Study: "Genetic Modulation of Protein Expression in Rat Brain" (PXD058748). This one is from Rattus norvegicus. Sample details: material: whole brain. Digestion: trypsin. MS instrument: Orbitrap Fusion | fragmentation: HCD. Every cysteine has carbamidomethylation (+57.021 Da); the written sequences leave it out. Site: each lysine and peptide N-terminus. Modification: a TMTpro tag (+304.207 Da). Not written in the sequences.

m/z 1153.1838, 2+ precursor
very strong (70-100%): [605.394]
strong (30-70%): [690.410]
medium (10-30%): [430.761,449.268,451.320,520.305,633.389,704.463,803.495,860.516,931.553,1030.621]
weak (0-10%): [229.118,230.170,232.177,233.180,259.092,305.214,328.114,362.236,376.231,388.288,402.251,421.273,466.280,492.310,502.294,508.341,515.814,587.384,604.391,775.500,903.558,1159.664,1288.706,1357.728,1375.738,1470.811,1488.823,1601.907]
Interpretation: GSALGIGAVEESLIVPGK
Reliability: confident
Modifications: only the fixed ones
Molecular formula: C91[13C]14H179N21[15N]4O31
Theoretical neutral mass: 2304.3550 Da
Precursor mass error: -0.8 ppm
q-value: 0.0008
Species: Rattus norvegicus
Assigned peaks: 451.320: y1, 508.341: y2, 605.394: y3, 704.463: y4, 362.236: b1, 449.268: b2, 520.305: b3, 633.389: b4, 690.410: b5, 803.495: b6, 860.516: b7, 931.553: b8, 1030.621: b9, 1159.664: b10, 1288.706: b11, 1375.738: b12, 1488.823: b13, 1601.907: b14, 587.384: y3-18, 502.294: b3-18, 1357.728: b12-18, 1470.811: b13-18, 421.273: a2, 492.310: a3, 775.500: a6, 903.558: a8, 229.118: int VE, 259.092: int EE, 305.214: intact tag